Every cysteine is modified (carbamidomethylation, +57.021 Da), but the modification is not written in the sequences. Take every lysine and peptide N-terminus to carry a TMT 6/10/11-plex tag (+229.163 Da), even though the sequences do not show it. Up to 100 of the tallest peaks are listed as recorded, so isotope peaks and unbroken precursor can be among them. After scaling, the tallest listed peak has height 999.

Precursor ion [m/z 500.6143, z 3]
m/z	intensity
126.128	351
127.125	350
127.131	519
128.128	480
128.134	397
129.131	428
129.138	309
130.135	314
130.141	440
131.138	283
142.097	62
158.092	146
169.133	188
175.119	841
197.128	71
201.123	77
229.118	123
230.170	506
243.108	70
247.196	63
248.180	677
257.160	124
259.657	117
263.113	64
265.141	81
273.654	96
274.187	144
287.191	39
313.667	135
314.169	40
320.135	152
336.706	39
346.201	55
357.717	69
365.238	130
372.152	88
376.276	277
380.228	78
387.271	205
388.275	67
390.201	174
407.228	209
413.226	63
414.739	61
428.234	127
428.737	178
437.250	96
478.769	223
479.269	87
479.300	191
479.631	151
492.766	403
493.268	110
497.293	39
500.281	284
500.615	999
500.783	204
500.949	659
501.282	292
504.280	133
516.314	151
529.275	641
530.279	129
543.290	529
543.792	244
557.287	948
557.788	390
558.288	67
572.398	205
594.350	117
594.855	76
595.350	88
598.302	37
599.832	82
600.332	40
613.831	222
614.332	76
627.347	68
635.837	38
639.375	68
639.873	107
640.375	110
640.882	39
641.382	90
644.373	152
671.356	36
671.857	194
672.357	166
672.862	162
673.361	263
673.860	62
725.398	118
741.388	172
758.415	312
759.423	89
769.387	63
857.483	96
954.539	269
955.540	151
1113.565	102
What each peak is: y1 +R (175.119) | y2 +V (274.187) | y3 +I (387.271) | y4 +E (516.314) | y5 +Q (644.373) | y6 +N (758.415) | y7 +V (857.483) | y8 +P (954.539) | b1 +C (390.201) | b2^2 +R (273.654) | b5^2 +PVN (428.737) | b6^2 +Q (492.766) | b7 +E (1113.565) | b7^2 (557.287) | b8^2 +I (613.831) | y1-NH3 (158.092) | y2-NH3 (257.160) | y5-NH3 (627.347) | y6-NH3 (741.388) | b2-NH3 (529.275) | b2-NH3^2 (265.141) | b3-NH3^2 (313.667) | b4-NH3 (725.398) | parent^3 (500.615) | internal-PV-CO (169.133) | internal-PV (197.128) | internal-NQ (243.108) | internal-NQE (372.152) | tag ion (230.170) | reporter ion (126.128) | reporter ion (127.125) | reporter ion (127.131) | reporter ion (128.128) | reporter ion (128.134) | reporter ion (129.131) | reporter ion (129.138) | reporter ion (130.135) | reporter ion (130.141) | reporter ion (131.138) | b3-NH3^2 iso1 (314.169) | y3 iso1 (388.275) | b6^2 iso1 (493.268) | parent^3 iso1 (500.949) | parent^3 iso2 (501.282) | b2-NH3 iso1 (530.279) | b7^2 iso1 (557.788) | b7^2 iso2 (558.288) | b8^2 iso1 (614.332) | y6 iso1 (759.423) | y8 iso1 (955.540)
Possible sequences:
  CRPVNQEIVR (very strong, 99%)
Bond coverage: 9 of 9; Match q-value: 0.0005; From protein: Basement membrane-specific heparan sulfate proteoglycan core protein (HSPG2, P98160); Protein positions: 869-878; Species: Homo sapiens

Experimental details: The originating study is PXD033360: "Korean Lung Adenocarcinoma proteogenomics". The sample analysed here came from Homo sapiens. Recorded for this sample: material: lung tissue; clinical group: never-smoker lung adenocarcinoma without EGFR or ALK alteration; extract: tryptic peptides, high-pH reversed-phase fraction, global proteome; fraction: 2. Peptides were produced with trypsin as the protease. Fragment spectra were generated by HCD and measured on Q Exactive.